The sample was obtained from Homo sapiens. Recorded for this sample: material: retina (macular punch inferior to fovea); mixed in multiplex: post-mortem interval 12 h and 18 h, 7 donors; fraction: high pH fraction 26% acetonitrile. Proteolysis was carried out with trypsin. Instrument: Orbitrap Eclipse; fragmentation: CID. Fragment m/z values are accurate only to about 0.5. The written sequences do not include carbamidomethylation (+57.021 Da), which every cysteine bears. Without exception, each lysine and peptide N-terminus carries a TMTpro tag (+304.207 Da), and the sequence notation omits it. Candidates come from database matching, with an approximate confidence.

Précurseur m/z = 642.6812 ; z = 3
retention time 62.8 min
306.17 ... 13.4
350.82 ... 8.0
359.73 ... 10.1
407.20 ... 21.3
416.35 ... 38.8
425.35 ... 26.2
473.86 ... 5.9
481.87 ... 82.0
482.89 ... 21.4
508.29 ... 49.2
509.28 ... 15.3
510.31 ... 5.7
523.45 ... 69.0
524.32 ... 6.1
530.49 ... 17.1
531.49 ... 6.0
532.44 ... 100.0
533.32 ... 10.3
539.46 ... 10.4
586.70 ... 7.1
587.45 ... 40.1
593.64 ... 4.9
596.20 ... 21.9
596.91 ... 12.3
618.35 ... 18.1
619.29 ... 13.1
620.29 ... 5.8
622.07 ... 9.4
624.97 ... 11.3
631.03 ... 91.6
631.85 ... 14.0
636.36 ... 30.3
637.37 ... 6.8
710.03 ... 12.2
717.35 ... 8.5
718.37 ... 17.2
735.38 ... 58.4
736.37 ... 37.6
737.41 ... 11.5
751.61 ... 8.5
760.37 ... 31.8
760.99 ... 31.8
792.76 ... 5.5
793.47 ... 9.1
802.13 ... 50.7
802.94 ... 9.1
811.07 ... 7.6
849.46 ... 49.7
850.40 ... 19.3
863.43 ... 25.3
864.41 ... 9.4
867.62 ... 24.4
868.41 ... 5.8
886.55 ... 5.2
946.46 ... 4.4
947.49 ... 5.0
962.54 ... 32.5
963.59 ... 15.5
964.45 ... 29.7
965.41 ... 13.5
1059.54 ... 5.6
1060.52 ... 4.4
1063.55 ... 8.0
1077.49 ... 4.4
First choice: DNTTLLTQVQTTMR (confidence 99%)
Molecular formula: C74[13C]7H141N21[15N]2O28S
Error: +0.3 ppm
Protein's organism: Homo sapiens
Measured neutral mass: 1925.022 Da
Fragment assignments: 306.17: y2 +MR | 407.20: y3 +T | 508.29: y4 +T | 636.36: y5 +Q | 735.38: y6 +V | 863.43: y7 +Q | 964.45: y8 +T | 1077.49: y9 +L | 539.46: y9++ | 849.46: b5 | 962.54: b6 +L | 1063.55: b7 +T | 532.44: b7++ | 710.03: b10++ +QVQ | 760.37: b11++ +T | 811.07: b12++ +T | 717.35: y6-H2O | 946.46: y8-H2O | 947.49: y8-NH3 | 473.86: y8-H2O++ | 1059.54: y9-H2O | 523.45: b7-H2O++ | 751.61: b11-H2O++ | 802.13: b12-H2O++ | 867.62: b13-H2O++ | 596.20: b8++ or y10++ | 618.35: b3-NH3 or y5-H2O | 718.37: b4-H2O or y6-NH3 | 509.28: y4 isotope | 637.37: y5 isotope | 850.40: b5 isotope | 864.41: y7 isotope | 963.59: b6 isotope | 965.41: y8 isotope